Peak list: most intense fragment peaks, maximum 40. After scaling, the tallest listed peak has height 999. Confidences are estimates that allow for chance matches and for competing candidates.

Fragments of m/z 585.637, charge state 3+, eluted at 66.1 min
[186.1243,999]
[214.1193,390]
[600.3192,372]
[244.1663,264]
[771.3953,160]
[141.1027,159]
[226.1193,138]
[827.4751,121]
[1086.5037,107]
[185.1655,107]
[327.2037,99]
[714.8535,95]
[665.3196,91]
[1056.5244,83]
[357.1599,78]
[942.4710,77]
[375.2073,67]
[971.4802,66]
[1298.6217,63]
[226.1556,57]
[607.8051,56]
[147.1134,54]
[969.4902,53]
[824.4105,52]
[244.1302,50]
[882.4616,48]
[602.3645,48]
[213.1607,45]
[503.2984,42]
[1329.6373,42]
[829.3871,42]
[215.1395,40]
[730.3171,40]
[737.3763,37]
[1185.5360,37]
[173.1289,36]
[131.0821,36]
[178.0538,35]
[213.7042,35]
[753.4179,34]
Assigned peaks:
* 147.11 = y1
* 185.17 = VI-CO internal
* 186.12 = a2
* 213.16 = VI internal
* 214.12 = b2
* 226.12 = PQ internal
* 226.16 = y2-H2O
* 244.13 = DK internal
* 244.17 = y2
* 327.20 = b3
* 357.16 = PQM internal
* 375.21 = y3
* 600.32 = y5
* 607.81 = y10^2
* 665.32 = y11^2
* 714.85 = y12^2
* 737.38 = y6
* 771.40 = y13^2
* 824.41 = y7
* 971.48 = y8
* 1086.50 = y9
* 1329.64 = y11
Hits:
#1 [Carbamidomethyl]-GVIVDKDFSHPQMPK	moderate, 70%
Neutral mass: 1753.889 Da

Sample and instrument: The analysed material came from Homo sapiens. Sample conditions: treatment: no cross-linker; extract: anti-CCT antibody immunoprecipitation. The peptides result from digestion with trypsin. Instrument: Q Exactive HF, HCD.